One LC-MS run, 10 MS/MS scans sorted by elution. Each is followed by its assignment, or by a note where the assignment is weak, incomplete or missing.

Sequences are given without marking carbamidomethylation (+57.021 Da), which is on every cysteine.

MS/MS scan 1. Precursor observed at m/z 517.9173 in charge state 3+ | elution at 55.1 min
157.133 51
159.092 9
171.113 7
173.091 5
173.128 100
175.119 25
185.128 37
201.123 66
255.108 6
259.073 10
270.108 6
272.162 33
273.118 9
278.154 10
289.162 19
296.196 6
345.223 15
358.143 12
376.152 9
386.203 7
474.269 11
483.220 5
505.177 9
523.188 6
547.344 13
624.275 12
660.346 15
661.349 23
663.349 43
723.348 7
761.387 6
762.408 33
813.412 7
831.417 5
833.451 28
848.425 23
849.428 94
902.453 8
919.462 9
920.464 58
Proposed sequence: EM[Oxidation]VM[Oxidation]PGDNVSITVK
Probability: 60%
Observed mass: 1550.730 Da
Identified fragments:
157.133 51 ?
159.092 9 ?
171.113 7 ?
173.091 5 ?
173.128 100 ?
175.119 25 ?
185.128 37 ?
201.123 66 ?
255.108 6 ?
259.073 10 b2-H2O
270.108 6 ?
272.162 33 ?
273.118 9 ?
278.154 10 ?
289.162 19 ?
296.196 6 ?
345.223 15 ?
358.143 12 b3-H2O
376.152 9 b3
386.203 7 ?
474.269 11 ?
483.220 5 ?
505.177 9 b4-H2O
523.188 6 b4
547.344 13 y5
624.275 12 ?
660.346 15 ?
661.349 23 ?
663.349 43 ?
723.348 7 ?
761.387 6 ?
762.408 33 ?
813.412 7 ?
831.417 5 ?
833.451 28 ?
848.425 23 ?
849.428 94 ?
902.453 8 ?
919.462 9 ?
920.464 58 ?
Probably co-isolated: IASTWEGIR, 2+, precursor 516.78. Ions: y1 175.119, b2 185.128, b3 272.162, y3 345.223, y4 474.269, y5 660.346, y7 848.425, y8 919.462

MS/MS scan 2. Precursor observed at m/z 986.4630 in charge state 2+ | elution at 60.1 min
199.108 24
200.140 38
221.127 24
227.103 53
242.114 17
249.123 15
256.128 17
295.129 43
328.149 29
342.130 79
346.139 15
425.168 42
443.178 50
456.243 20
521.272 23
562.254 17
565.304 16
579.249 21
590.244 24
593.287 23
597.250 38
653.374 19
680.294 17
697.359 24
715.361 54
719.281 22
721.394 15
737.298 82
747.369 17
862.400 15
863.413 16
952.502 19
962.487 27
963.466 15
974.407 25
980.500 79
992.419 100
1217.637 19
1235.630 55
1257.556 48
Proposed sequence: STAKPETPPAPGTPEDTFE
Probability: 60%
Observed mass: 1970.911 Da
Identified fragments:
199.108 24 internal TP
200.140 38 internal AK
221.127 24 internal TF-CO
227.103 53 internal PE
242.114 17 b3-H2O
249.123 15 internal TF
256.128 17 internal PGT
295.129 43 y2
328.149 29 internal PET
342.130 79 internal PED
346.139 15 ?
425.168 42 ?
443.178 50 internal TPED
456.243 20 internal KPET
521.272 23 internal PPAPGT
562.254 17 ?
565.304 16 ?
579.249 21 ?
590.244 24 internal PEDTF
593.287 23 internal PETPPA
597.250 38 internal PGTPED
653.374 19 ?
680.294 17 ?
697.359 24 b7-H2O
715.361 54 b7
719.281 22 y6-H2O
721.394 15 ?
737.298 82 y6
747.369 17 ?
862.400 15 ?
863.413 16 ?
952.502 19 a10
962.487 27 b10-H2O
963.466 15 b10-NH3
974.407 25 y9-H2O
980.500 79 b10
992.419 100 y9
1217.637 19 ?
1235.630 55 b13
1257.556 48 y12

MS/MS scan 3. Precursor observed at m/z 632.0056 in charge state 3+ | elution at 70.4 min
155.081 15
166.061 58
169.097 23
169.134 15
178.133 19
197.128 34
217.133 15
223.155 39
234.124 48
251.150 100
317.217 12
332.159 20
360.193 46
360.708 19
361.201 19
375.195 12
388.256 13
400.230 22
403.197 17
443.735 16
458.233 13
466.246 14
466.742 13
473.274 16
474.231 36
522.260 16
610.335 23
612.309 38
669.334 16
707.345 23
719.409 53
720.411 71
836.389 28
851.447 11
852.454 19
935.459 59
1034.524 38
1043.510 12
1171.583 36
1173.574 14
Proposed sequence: LHPVYIHVVEGYTGGPR
Probability: 90%
Bonds covered: 7 of 16
Observed mass: 1892.995 Da
Identified fragments:
155.081 15 ?
166.061 58 ?
169.097 23 ?
169.134 15 ?
178.133 19 ?
197.128 34 ?
217.133 15 ?
223.155 39 a2
234.124 48 ?
251.150 100 b2
317.217 12 ?
332.159 20 ?
360.193 46 internal PVY
360.708 19 ?
361.201 19 ?
375.195 12 ?
388.256 13 ?
400.230 22 ?
403.197 17 ?
443.735 16 ?
458.233 13 ?
466.246 14 ?
466.742 13 ?
473.274 16 internal PVYI
474.231 36 ?
522.260 16 ?
610.335 23 b5
612.309 38 ?
669.334 16 ?
707.345 23 y7
719.409 53 ?
720.411 71 ?
836.389 28 y8
851.447 11 b16-H2O++
852.454 19 ?
935.459 59 y9
1034.524 38 y10
1043.510 12 ?
1171.583 36 y11
1173.574 14 ?

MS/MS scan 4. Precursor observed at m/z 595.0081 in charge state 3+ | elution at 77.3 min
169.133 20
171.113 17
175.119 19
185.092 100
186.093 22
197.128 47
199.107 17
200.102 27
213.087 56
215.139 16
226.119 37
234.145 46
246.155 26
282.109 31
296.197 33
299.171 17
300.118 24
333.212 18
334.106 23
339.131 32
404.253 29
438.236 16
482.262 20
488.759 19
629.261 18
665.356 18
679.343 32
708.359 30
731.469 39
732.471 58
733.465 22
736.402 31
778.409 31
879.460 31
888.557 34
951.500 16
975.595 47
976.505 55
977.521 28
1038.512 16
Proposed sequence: IKQLPQVPTVAEQGFK
Probability: 90%
Bonds covered: 4 of 15
Observed mass: 1782.002 Da
Identified fragments:
169.133 20 ?
171.113 17 ?
175.119 19 ?
185.092 100 ?
186.093 22 ?
197.128 47 ?
199.107 17 ?
200.102 27 ?
213.087 56 ?
215.139 16 ?
226.119 37 ?
234.145 46 ?
246.155 26 ?
282.109 31 ?
296.197 33 ?
299.171 17 ?
300.118 24 ?
333.212 18 ?
334.106 23 ?
339.131 32 ?
404.253 29 b7++
438.236 16 ?
482.262 20 ?
488.759 19 y9++
629.261 18 ?
665.356 18 ?
679.343 32 y6
708.359 30 ?
731.469 39 ?
732.471 58 ?
733.465 22 ?
736.402 31 b14-H2O++
778.409 31 y7
879.460 31 y8
888.557 34 ?
951.500 16 ?
975.595 47 ?
976.505 55 y9
977.521 28 ?
1038.512 16 ?

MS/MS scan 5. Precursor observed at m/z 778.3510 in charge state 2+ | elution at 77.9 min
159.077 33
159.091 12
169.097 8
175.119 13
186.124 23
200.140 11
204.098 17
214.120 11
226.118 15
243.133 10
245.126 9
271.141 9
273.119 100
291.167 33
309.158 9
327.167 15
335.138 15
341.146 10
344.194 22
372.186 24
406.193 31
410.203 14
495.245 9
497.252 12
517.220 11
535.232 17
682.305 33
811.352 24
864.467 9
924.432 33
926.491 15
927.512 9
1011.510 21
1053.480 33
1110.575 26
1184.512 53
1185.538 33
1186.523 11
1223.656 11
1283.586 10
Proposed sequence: TGNVMELEFEDGSK
Probability: 99%
Bonds covered: 10 of 13
Observed mass: 1554.687 Da
Identified fragments:
159.077 33 b2
159.091 12 ?
169.097 8 ?
175.119 13 ?
186.124 23 internal NV-CO
200.140 11 ?
204.098 17 ?
214.120 11 internal NV
226.118 15 ?
243.133 10 internal EL
245.126 9 a3
271.141 9 internal GNV
273.119 100 b3
291.167 33 y3
309.158 9 ?
327.167 15 ?
335.138 15 ?
341.146 10 ?
344.194 22 a4
372.186 24 b4
406.193 31 y4
410.203 14 ?
495.245 9 ?
497.252 12 ?
517.220 11 y5-H2O
535.232 17 y5
682.305 33 y6
811.352 24 y7
864.467 9 ?
924.432 33 y8
926.491 15 ?
927.512 9 ?
1011.510 21 ?
1053.480 33 y9
1110.575 26 ?
1184.512 53 y10
1185.538 33 ?
1186.523 11 ?
1223.656 11 ?
1283.586 10 y11

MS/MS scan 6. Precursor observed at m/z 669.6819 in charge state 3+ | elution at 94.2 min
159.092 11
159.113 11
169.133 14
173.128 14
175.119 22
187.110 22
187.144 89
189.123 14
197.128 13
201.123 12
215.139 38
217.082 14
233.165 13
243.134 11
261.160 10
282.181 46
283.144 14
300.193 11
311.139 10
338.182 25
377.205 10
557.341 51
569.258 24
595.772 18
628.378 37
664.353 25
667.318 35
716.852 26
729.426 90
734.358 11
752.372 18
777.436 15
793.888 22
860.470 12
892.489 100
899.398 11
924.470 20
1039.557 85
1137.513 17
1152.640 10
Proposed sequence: RWEQPSDHTPVVATLTLG
Probability: 90%
Bonds covered: 6 of 17
Observed mass: 2006.024 Da
Identified fragments:
159.092 11 immonium W
159.113 11 ?
169.133 14 ?
173.128 14 ?
175.119 22 ?
187.110 22 ?
187.144 89 ?
189.123 14 y2
197.128 13 ?
201.123 12 ?
215.139 38 ?
217.082 14 ?
233.165 13 ?
243.134 11 ?
261.160 10 ?
282.181 46 ?
283.144 14 ?
300.193 11 ?
311.139 10 ?
338.182 25 ?
377.205 10 ?
557.341 51 ?
569.258 24 b9++
595.772 18 ?
628.378 37 ?
664.353 25 ?
667.318 35 b11++
716.852 26 b12++
729.426 90 ?
734.358 11 ?
752.372 18 b13++
777.436 15 ?
793.888 22 b14-H2O++
860.470 12 ?
892.489 100 ?
899.398 11 b7
924.470 20 ?
1039.557 85 ?
1137.513 17 b9
1152.640 10 ?
Probably co-isolated: VSIFYTAPTAIR, 2+, precursor 669.87. Ions: y1 175.119, b2 187.110, b3 300.193, y5 557.341, y6 628.378, y7 729.426, y8 892.489, y9 1039.557, y10 1152.640

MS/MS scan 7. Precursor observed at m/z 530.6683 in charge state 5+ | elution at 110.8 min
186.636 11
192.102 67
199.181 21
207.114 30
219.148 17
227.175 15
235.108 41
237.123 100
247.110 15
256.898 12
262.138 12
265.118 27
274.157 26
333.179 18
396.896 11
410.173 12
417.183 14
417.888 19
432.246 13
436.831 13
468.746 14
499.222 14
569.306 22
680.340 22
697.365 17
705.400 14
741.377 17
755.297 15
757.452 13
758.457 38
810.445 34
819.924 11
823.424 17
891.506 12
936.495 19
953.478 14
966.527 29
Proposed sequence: YTYAVFGAMHDKDIAGVLQHVADK
Probability: 90%
Bonds covered: 11 of 23
Observed mass: 2648.305 Da
Identified fragments:
186.636 11 ?
192.102 67 ?
199.181 21 ?
207.114 30 internal YA-CO
219.148 17 ?
227.175 15 ?
235.108 41 internal YA
237.123 100 a2
247.110 15 b2-H2O
256.898 12 ?
262.138 12 y2
265.118 27 b2
274.157 26 ?
333.179 18 y3
396.896 11 ?
410.173 12 b3-H2O
417.183 14 ?
417.888 19 ?
432.246 13 y4
436.831 13 ?
468.746 14 ?
499.222 14 b4
569.306 22 y5
680.340 22 y6-NH3
697.365 17 y6
705.400 14 ?
741.377 17 y21+++
755.297 15 ?
757.452 13 ?
758.457 38 ?
810.445 34 y7
819.924 11 ?
823.424 17 y15++
891.506 12 y8-H2O
936.495 19 ?
953.478 14 ?
966.527 29 y9

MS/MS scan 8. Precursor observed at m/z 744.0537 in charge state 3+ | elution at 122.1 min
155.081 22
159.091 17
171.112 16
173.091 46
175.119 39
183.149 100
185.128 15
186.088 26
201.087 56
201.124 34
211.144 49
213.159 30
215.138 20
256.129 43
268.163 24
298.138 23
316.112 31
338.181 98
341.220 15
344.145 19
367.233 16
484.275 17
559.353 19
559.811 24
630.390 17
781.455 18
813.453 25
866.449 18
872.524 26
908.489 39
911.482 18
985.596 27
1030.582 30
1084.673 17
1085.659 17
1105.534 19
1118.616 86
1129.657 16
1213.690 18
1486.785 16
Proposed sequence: AEDLDSLSDAEVLELAGNLKK
Probability: 90%
Bonds covered: 9 of 20
Observed mass: 2229.139 Da
Identified fragments:
155.081 22 ?
159.091 17 ?
171.112 16 ?
173.091 46 a2
175.119 39 ?
183.149 100 ?
185.128 15 ?
186.088 26 ?
201.087 56 b2
201.124 34 ?
211.144 49 ?
213.159 30 ?
215.138 20 ?
256.129 43 ?
268.163 24 ?
298.138 23 ?
316.112 31 b3
338.181 98 ?
341.220 15 ?
344.145 19 internal DLD
367.233 16 ?
484.275 17 ?
559.353 19 y5
559.811 24 ?
630.390 17 y6
781.455 18 ?
813.453 25 ?
866.449 18 ?
872.524 26 y8
908.489 39 ?
911.482 18 ?
985.596 27 y9
1030.582 30 ?
1084.673 17 y10
1085.659 17 ?
1105.534 19 ?
1118.616 86 ?
1129.657 16 ?
1213.690 18 y11
1486.785 16 y14

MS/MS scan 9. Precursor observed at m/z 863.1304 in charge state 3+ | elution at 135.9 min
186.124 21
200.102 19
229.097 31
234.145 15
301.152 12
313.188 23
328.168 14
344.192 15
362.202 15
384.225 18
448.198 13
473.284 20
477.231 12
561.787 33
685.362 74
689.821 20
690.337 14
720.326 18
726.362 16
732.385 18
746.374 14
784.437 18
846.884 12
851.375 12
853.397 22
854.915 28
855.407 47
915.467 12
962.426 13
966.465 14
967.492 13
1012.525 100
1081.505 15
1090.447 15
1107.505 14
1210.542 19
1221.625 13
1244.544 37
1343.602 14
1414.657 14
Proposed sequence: AGIPATYVGHPLADVIPMVPDVAGAR
Probability: 60%
Observed mass: 2586.369 Da
Identified fragments:
186.124 21 ?
200.102 19 internal AGA
229.097 31 ?
234.145 15 ?
301.152 12 ?
313.188 23 ?
328.168 14 internal PMV
344.192 15 ?
362.202 15 ?
384.225 18 ?
448.198 13 ?
473.284 20 y5
477.231 12 ?
561.787 33 ?
685.362 74 y7
689.821 20 ?
690.337 14 ?
720.326 18 ?
726.362 16 ?
732.385 18 ?
746.374 14 ?
784.437 18 y8
846.884 12 ?
851.375 12 ?
853.397 22 ?
854.915 28 ?
855.407 47 ?
915.467 12 y9
962.426 13 ?
966.465 14 ?
967.492 13 b10
1012.525 100 y10
1081.505 15 ?
1090.447 15 ?
1107.505 14 ?
1210.542 19 ?
1221.625 13 y24-NH3++
1244.544 37 ?
1343.602 14 ?
1414.657 14 ?

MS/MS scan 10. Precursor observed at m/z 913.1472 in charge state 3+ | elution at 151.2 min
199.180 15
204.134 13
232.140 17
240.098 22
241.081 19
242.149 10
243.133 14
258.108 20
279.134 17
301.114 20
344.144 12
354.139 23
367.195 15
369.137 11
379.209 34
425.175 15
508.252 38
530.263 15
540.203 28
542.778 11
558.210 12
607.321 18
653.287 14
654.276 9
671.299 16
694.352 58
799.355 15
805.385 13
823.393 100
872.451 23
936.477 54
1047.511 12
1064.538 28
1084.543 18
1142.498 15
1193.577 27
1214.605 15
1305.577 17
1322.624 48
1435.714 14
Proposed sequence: LIANVEGAMNAVLVQGDAVGATLYYGK
Probability: 60%
Observed mass: 2736.420 Da
Identified fragments:
199.180 15 a2
204.134 13 y2
232.140 17 ?
240.098 22 ?
241.081 19 ?
242.149 10 ?
243.133 14 ?
258.108 20 ?
279.134 17 ?
301.114 20 ?
344.144 12 ?
354.139 23 ?
367.195 15 y3
369.137 11 ?
379.209 34 ?
425.175 15 ?
508.252 38 ?
530.263 15 y4
540.203 28 ?
542.778 11 ?
558.210 12 ?
607.321 18 ?
653.287 14 ?
654.276 9 ?
671.299 16 ?
694.352 58 ?
799.355 15 ?
805.385 13 ?
823.393 100 ?
872.451 23 y8
936.477 54 ?
1047.511 12 ?
1064.538 28 ?
1084.543 18 b11
1142.498 15 ?
1193.577 27 ?
1214.605 15 y12
1305.577 17 ?
1322.624 48 ?
1435.714 14 ?
Probably co-isolated: EQNADIQLDDYIEEQIESVEFGR, 3+, precursor 914.09. Ions: y2 232.140, b2 258.108, y3 379.209, y4 508.252, y5 607.321, b6 671.299, y6 694.352, b7 799.355, y7 823.393, y8 936.477, y9 1064.538, b10 1142.498, y10 1193.577, y11 1322.624, y12 1435.714

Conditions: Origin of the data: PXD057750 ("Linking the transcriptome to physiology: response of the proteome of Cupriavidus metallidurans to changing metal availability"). Sample: Cupriavidus metallidurans CH34. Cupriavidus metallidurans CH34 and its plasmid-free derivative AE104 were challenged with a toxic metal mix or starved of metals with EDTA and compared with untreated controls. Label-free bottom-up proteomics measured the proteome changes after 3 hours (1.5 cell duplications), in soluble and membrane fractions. The sample: medium: Tris-buffered mineral salt medium with sodium gluconate. The peptides result from digestion with trypsin. The instrument was Orbitrap Exploris 480, and the fragmentation method was HCD.